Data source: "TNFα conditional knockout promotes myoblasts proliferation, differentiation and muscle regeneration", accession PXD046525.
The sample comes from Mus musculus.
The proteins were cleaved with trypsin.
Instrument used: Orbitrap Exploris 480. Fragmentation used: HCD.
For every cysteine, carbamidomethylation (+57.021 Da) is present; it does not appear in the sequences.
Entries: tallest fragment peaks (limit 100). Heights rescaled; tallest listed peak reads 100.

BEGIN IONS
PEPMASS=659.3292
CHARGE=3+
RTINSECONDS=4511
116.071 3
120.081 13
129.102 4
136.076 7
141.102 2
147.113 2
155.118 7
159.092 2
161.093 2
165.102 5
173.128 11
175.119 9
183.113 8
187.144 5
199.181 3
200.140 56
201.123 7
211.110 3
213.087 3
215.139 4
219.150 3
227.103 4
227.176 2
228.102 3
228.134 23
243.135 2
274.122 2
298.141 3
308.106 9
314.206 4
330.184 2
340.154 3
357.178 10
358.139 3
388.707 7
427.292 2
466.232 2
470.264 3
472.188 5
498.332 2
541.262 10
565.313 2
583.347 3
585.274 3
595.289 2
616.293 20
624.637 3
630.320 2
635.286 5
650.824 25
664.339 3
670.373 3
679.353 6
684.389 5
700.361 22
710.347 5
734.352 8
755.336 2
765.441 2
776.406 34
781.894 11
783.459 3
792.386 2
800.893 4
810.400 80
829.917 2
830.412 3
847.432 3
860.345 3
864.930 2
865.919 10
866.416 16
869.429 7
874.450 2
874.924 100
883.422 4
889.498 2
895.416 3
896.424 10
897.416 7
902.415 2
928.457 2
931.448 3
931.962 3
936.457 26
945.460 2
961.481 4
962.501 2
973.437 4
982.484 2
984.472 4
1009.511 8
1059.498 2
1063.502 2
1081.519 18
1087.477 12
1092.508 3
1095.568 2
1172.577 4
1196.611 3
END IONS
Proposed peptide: unidentified
Precursor neutral mass: 1974.966 Da